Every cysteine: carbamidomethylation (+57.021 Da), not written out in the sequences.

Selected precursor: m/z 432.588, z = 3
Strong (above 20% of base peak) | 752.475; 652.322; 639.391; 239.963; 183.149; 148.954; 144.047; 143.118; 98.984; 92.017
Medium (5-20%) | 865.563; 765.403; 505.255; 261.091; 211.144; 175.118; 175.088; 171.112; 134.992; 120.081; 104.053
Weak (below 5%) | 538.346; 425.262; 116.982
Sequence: VAMEILTLHLR, probability 99%
Molecular formula: C58H102N16O15S; Monoisotopic mass: 1294.7431 Da; Intensity explained: 21%; From protein: ATP-dependent DNA helicase Rep (rep, Q88CB7); Residues: 327-337; Species: Pseudomonas putida; Neutral mass: 1294.742 Da
Peak assignments: Imm-M at 104.05, a2 at 143.12, b2 at 171.11, y1 at 175.12, y3 at 425.26, y4 at 538.35, y5 at 639.39, y6 at 752.48, y7 at 865.56

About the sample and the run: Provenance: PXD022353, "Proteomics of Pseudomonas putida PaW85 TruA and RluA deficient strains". Organism of origin: Pseudomonas putida KT2440. Sample details: strain: PaW85 (KT2440 isogenic); material: whole cells; genotype: truA deletion; medium: M9 glucose + casamino acids; time: mid-log phase. The sample was digested using trypsin. Spectrometer: LTQ Orbitrap XL.